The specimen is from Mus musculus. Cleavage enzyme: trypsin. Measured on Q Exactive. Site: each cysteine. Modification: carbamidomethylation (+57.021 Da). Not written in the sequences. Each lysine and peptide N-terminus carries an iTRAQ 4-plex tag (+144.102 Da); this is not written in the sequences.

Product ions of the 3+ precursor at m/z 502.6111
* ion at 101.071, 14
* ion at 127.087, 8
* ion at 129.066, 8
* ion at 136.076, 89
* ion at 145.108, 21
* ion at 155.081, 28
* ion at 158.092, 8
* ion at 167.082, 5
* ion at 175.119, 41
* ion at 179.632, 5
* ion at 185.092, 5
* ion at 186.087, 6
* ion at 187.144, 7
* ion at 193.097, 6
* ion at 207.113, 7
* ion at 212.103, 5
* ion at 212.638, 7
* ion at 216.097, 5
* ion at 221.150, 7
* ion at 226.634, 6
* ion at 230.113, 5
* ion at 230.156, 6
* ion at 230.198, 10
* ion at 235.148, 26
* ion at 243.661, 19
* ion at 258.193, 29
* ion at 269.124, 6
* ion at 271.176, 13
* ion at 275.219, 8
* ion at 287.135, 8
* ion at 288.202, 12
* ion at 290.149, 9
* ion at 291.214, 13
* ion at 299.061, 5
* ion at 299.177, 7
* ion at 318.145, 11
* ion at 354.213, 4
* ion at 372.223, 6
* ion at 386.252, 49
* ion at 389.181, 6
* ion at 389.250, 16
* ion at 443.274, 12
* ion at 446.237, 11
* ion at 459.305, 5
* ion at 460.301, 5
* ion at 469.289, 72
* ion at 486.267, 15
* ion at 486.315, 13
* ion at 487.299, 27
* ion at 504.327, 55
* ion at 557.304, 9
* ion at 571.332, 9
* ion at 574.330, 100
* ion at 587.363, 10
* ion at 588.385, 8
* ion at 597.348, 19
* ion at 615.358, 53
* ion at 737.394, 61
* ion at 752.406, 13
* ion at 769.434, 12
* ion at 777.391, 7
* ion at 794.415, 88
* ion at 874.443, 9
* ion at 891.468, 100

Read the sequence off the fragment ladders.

The precursor has m/z 502.6111 and charge 3+, which gives a neutral mass of 1504.811 Da.

y ladder, read from the C-terminal end, beginning with water plus a proton (19.018):
y1 175.119: +156.101 = R
y2 288.202: +113.083 = L/I
y3 389.250: +101.048 = T
y5 574.330: +185.080 = a gap that may be A + N, or G + Q (this step gives no order)
y6 737.394: +163.064 = Y
y7 794.415: +57.021 = G
y8 891.468: +97.053 = P
The gap from the last y ion to the whole peptide (MH+) is 614.35, which corresponds to a gap, not read here

b ions read from the N-terminal end; the starting point is a proton (1.007):
b1 258.193: +257.186 = L/I with the terminal +144.10
b2 386.252: +128.059 = Q
b3 487.299: +101.047 = T
b4 615.358: +128.059 = Q
b6 769.434: +154.076 = a gap that may be G + P (this step gives no order)

The steps fix LQTQPGY[gap 185.080]TLR, where a mass stands for residues that they leave open. I and L are not distinguished.

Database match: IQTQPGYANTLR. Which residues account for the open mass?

Gap 185.080 -> AN (185.080)
Whole peptide: calculated 1504.812 Da, measured 1504.811.

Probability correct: 0.99
Ions assigned:
ion	m/z
y1	175.119
y2	288.202
y3	389.250
y5	574.330
y6	737.394
y7	794.415
y8	891.468
y8(2+)	446.237
b1	258.193
b2	386.252
b3	487.299
b4	615.358
b6	769.434
y1-17	158.092
y2-17	271.176
y3-17	372.223
y4-17	486.267
y5-17	557.304
y7-17	777.391
y8-17	874.443
b3-18	469.289
b4-18	597.348
b6-17	752.406
a1	230.198
a3	459.305
a4	587.363
int(PG-28)	127.087
int(PG)	155.081
int(AN)	186.087
int(QT-18)	212.103
int(NT)	216.097
int(QT)	230.113
int(ANT-18)	269.124
int(ANT)	287.135
int(PGY)	318.145
int(PGYA)	389.181
imm Q	101.071
imm Y	136.076
tag ion	145.108